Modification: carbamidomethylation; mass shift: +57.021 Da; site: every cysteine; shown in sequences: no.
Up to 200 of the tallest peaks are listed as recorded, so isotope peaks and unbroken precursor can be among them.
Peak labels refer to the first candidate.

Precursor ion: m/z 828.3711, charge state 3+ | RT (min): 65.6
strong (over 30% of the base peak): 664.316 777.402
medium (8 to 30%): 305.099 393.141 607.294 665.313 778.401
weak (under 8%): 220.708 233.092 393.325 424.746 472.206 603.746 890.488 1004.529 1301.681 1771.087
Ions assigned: 607.294 -> y5 | 664.316 -> y6 | 777.402 -> y7 | 890.488 -> y8 | 1004.529 -> y9 | 393.141 -> b3 | 472.206 -> internal NDEL | 778.401 -> y7 isotope
Proposed peptide: YNDELTM(ox)TFM(ox)SNNLIGGFNNR (90%)
PTMs: oxidation on M7 and oxidation on M10
Formula: C105H159N29O37S2
Error: +0.9 ppm
Explained intensity: 73%
Bond coverage: 6 of 20
Protein match: Uncharacterized protein (SMACR_02671, A0A8S9A356)
Protein positions: 294-314
Taxon: Sordaria macrospora
Residues whose order the peaks leave open: Y1-D3, E4-N12, G17-R21

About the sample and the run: organism=Sordaria macrospora. Recorded for this sample: genotype: wild type; medium: SWG medium. Enzymatic digestion was performed using trypsin. Acquired on Q Exactive HF with HCD.